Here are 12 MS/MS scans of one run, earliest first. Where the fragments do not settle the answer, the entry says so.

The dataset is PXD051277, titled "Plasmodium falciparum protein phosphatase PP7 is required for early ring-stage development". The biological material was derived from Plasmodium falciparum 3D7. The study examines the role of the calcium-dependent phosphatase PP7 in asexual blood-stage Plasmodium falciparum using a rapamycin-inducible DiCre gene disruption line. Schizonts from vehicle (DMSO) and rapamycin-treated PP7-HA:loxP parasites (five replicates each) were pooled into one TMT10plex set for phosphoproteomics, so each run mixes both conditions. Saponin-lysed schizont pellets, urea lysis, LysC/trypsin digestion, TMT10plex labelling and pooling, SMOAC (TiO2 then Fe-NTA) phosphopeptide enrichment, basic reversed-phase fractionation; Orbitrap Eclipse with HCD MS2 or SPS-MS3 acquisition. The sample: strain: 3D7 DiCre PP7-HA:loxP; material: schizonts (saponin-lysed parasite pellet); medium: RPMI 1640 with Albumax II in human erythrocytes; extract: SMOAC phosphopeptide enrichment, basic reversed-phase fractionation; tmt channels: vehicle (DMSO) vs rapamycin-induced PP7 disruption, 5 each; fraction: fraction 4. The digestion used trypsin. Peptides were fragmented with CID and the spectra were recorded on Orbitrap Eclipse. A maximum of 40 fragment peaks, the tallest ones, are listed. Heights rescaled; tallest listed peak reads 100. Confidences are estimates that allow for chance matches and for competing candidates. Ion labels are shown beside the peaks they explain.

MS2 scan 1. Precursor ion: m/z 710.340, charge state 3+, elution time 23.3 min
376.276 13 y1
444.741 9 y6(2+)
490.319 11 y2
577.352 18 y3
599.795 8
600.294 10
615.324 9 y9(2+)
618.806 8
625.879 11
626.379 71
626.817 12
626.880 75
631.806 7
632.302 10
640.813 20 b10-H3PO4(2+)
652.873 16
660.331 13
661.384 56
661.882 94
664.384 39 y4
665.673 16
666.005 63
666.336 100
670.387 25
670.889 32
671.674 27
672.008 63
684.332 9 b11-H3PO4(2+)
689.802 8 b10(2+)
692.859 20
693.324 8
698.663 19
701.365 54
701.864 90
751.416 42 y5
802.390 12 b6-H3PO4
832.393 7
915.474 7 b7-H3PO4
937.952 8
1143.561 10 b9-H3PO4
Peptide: (+229.16)-TSS(+79.97)NNSLNNHSSSNK(+229.16)
How sure: 25%
Other candidates: (+229.16)-TS(+79.97)SNNSLNNHSSSNK(+229.16) [25%]; (+229.16)-TSSNNS(+79.97)LNNHSSSNK(+229.16) [25%]; (+229.16)-T(+79.97)SSNNSLNNHSSSNK(+229.16) [20%]
The peaks do not settle the modification site.
Species: Plasmodium falciparum | Measured neutral mass: 2127.998 Da

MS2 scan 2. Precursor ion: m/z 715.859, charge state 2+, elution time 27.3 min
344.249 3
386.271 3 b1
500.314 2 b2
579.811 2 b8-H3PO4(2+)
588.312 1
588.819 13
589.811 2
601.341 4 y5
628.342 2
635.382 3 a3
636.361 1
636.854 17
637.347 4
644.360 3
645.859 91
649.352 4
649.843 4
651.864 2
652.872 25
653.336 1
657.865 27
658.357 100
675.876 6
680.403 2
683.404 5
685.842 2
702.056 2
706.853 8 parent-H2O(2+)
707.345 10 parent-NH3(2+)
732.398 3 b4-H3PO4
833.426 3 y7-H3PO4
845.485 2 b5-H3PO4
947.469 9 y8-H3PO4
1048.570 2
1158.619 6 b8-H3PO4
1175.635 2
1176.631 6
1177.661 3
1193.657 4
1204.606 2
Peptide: (+229.16)-RNYS(+79.97)LQGQR
How sure: 90%
Molecular formula: C54[13C]4H97N19[15N]O20P | Species: Plasmodium falciparum | Measured neutral mass: 1429.703 Da

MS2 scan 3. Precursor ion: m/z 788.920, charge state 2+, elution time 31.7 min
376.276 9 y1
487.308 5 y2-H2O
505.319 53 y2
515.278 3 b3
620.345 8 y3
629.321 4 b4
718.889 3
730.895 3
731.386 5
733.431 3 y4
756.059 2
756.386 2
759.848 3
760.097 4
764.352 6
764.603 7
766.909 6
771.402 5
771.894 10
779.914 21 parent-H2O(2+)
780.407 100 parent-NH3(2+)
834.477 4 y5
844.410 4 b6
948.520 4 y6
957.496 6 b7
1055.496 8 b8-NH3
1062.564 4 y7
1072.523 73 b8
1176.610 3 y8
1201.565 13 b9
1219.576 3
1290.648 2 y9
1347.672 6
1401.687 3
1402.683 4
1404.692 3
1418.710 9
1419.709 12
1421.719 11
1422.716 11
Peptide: (+229.16)-GNNNNTLDEK(+229.16)
How sure: 99%
Molecular formula: C59[13C]8H111N17[15N]2O24 | Species: Plasmodium falciparum | Measured neutral mass: 1575.825 Da

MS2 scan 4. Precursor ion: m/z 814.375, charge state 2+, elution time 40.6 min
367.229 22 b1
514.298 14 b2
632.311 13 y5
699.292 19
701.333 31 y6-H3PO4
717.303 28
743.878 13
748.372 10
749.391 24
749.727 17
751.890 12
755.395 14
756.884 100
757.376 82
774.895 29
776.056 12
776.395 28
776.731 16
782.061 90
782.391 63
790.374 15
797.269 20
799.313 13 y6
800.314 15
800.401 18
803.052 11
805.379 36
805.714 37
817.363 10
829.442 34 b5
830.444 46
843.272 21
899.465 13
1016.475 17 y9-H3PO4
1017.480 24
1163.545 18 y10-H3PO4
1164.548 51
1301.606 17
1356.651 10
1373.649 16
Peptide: (+229.16)-HFSIDS(+79.97)TNNQR
How sure: 90%
Molecular formula: C62[13C]4H104N20[15N]O25P | Species: Plasmodium falciparum | Measured neutral mass: 1626.735 Da

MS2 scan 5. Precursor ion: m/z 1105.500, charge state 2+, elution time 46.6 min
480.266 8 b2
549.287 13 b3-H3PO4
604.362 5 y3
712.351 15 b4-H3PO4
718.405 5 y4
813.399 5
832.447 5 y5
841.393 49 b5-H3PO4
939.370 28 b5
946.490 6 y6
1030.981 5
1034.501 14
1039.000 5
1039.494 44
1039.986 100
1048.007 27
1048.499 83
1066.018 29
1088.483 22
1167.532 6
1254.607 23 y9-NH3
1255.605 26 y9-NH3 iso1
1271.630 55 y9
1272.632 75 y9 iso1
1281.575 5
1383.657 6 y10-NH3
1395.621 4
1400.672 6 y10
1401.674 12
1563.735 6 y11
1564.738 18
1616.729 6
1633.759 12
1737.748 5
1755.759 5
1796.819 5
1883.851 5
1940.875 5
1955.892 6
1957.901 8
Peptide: (+229.16)-SYS(+79.97)YEPNNNNNNNK(+229.16)
How sure: 90%
Other candidates: (+229.16)-S(+79.97)YSYEPNNNNNNNK(+229.16) [5%]
The peaks do not settle the modification site.
Molecular formula: C84[13C]8H139N24[15N]2O35P | Species: Plasmodium falciparum | Measured neutral mass: 2208.985 Da

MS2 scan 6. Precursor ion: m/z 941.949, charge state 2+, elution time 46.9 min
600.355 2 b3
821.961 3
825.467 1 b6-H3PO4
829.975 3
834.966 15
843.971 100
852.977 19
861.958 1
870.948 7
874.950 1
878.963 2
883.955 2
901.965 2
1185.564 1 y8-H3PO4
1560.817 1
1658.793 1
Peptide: (+229.16)-LQEGS(+79.97)VC(+57.02)RS(+79.97)TK(+229.16)
How sure: 40%
Other candidates: (+229.16)-LQEGS(+79.97)VC(+57.02)RST(+79.97)K(+229.16) [10%]; (+229.16)-LQEGSVC(+57.02)RS(+79.97)T(+79.97)K(+229.16) [5%]; none of these [45%]
The peaks do not settle the modification site.
Measured neutral mass: 1881.883 Da

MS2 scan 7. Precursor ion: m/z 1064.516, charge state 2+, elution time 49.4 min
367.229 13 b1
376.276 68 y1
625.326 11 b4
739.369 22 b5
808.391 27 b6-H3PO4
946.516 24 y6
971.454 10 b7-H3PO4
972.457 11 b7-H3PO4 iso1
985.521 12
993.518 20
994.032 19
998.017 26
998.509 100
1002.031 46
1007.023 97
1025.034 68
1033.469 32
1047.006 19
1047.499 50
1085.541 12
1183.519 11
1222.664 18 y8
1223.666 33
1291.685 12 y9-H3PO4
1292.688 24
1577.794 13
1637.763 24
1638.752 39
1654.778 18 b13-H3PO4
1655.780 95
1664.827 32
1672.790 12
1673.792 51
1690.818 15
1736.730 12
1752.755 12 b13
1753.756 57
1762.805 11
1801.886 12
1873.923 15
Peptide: (+229.16)-HSGNNS(+79.97)YINNNLDK(+229.16)
How sure: 99%
Molecular formula: C81[13C]8H141N24[15N]2O32P | Species: Plasmodium falciparum | Measured neutral mass: 2127.017 Da

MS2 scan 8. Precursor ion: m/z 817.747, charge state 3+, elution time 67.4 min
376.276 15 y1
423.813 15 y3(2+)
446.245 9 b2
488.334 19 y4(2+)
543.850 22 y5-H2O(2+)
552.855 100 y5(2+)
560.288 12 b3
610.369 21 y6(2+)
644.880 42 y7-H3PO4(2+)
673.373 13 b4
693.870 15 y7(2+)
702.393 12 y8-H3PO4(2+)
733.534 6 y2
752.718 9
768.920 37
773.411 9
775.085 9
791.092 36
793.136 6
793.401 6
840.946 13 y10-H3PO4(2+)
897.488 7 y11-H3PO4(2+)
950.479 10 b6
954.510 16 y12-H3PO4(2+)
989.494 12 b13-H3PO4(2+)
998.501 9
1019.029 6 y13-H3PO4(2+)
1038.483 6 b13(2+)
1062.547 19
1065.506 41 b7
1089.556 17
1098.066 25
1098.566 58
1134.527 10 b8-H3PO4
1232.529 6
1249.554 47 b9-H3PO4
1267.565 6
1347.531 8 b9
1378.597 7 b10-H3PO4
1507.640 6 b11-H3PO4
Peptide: (+229.16)-SENINYDS(+79.97)DEELK(+229.16)K(+229.16)
How sure: 99%
Molecular formula: C94[13C]12H171N21[15N]3O39P | Species: Plasmodium falciparum | Measured neutral mass: 2450.219 Da

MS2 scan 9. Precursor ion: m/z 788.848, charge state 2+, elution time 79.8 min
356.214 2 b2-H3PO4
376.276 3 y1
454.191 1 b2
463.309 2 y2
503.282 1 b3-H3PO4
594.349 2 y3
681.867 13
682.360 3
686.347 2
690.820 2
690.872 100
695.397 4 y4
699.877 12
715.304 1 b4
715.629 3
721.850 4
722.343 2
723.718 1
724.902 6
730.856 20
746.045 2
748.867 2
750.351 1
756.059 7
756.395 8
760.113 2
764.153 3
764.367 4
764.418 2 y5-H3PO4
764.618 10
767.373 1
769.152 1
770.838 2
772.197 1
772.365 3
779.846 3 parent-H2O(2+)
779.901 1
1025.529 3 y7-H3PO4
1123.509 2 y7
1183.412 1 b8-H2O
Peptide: (+229.16)-GS(+79.97)FNS(+79.97)TMSK(+229.16)
How sure: 90%
Molecular formula: C55[13C]8H105N13[15N]2O25P2S | Species: Plasmodium falciparum | Measured neutral mass: 1575.681 Da

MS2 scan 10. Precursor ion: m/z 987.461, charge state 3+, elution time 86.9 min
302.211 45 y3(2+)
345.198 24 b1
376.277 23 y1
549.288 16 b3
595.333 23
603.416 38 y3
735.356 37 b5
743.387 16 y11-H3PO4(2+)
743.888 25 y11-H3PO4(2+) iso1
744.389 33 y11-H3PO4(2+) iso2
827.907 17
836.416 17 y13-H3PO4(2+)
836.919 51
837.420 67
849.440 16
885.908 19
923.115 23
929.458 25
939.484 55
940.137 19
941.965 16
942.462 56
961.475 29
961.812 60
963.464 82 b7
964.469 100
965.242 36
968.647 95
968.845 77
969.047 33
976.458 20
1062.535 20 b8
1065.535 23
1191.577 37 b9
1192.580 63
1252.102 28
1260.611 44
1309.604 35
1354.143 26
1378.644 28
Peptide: (+229.16)-DGFGELDVEGENNS(+79.97)NEINDARK(+229.16)
How sure: 90%
Molecular formula: C114[13C]8H193N32[15N]2O49P | Species: Plasmodium falciparum | Measured neutral mass: 2959.361 Da

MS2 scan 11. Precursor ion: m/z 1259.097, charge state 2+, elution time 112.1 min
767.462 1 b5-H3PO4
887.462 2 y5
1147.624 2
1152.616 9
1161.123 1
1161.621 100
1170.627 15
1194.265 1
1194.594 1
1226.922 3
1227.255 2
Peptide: (+229.16)-NLQLS(+79.97)S(+79.97)EENIIHMNEK(+229.16)
How sure: 60%
Other candidates: none of these [40%]
Measured neutral mass: 2516.179 Da

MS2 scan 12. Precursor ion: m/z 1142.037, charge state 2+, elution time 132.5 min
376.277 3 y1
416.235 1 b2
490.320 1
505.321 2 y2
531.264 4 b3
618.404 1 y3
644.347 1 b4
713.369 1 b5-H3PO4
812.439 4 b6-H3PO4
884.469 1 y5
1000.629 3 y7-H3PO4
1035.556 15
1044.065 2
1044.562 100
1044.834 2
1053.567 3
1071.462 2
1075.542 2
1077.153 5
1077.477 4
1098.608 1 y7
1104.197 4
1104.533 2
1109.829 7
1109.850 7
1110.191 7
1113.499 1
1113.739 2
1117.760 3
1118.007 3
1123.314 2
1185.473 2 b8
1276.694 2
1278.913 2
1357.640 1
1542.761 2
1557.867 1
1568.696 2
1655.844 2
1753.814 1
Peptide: (+229.16)-ADDIS(+79.97)VC(+57.02)DTIS(+79.97)VIEK(+229.16)
How sure: 85%
Other candidates: none of these [15%]
Molecular formula: C85[13C]8H159N19[15N]2O38P2S | Species: Plasmodium falciparum | Measured neutral mass: 2282.059 Da